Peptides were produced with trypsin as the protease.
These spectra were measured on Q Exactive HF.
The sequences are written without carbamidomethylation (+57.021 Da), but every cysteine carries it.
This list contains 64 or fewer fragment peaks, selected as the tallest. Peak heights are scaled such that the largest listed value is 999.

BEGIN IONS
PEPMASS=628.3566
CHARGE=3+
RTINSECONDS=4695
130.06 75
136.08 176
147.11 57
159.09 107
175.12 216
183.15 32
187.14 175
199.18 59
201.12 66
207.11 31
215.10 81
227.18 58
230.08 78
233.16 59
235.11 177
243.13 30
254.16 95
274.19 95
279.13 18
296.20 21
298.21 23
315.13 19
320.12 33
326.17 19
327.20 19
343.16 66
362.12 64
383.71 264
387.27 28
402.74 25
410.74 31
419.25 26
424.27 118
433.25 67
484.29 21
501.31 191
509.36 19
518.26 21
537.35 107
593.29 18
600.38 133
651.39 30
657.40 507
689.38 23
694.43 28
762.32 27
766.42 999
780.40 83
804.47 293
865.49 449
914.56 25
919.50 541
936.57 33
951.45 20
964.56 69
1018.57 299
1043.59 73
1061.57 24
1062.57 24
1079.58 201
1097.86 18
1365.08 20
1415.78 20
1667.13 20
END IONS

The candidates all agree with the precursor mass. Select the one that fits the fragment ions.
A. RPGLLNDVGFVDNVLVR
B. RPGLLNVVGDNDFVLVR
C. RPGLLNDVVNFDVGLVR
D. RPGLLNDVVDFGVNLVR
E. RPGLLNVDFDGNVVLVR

Candidate D: RPGLLNDVVDFGVNLVR. Number of matched b and y ions: 13 for A, 7 for B, 14 for C, 20 for D and 10 for E.

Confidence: very strong, 99%
Peak identities: 175.12 -> y1, 199.18 -> internal LL-CO, 215.10 -> internal DV, 227.18 -> internal LL, 230.08 -> internal ND, 254.16 -> b2, 274.19 -> y2, 320.12 -> internal DFG, 327.20 -> internal VNL, 343.16 -> internal LND, 383.71 -> b7++, 387.27 -> y3, 402.74 -> y7++, 424.27 -> b4, 433.25 -> b8++, 484.29 -> y4-NH3, 501.31 -> y4, 509.36 -> a5, 537.35 -> b5, 600.38 -> y5, 651.39 -> b6, 657.40 -> y6, 766.42 -> b7, 804.47 -> y7, 865.49 -> b8, 919.50 -> y8, 936.57 -> a9, 964.56 -> b9, 1018.57 -> y9, 1061.57 -> b10-H2O, 1062.57 -> b10-H2O 13C, 1079.58 -> b10